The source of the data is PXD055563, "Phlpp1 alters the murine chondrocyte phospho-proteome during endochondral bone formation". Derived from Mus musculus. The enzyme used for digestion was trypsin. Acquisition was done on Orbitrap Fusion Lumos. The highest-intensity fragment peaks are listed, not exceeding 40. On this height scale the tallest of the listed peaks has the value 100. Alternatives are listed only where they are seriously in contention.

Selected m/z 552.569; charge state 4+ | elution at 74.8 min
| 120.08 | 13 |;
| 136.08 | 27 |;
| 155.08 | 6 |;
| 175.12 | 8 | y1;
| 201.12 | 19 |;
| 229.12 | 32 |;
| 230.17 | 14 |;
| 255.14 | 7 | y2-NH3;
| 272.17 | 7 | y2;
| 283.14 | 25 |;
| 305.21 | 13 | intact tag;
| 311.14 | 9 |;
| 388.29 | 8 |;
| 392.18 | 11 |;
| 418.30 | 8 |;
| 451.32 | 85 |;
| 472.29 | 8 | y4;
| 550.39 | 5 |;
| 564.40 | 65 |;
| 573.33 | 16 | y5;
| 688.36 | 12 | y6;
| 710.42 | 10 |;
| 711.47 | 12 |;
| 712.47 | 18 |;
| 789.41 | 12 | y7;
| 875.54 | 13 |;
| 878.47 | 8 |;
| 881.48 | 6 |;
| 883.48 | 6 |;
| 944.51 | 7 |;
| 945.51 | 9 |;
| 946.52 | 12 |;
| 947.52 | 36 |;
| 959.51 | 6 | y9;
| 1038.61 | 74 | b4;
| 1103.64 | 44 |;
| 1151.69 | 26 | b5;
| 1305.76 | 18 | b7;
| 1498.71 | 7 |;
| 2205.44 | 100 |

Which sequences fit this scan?
(+304.21)-GEK(+304.21)DIPGLTDTTVPR (99%)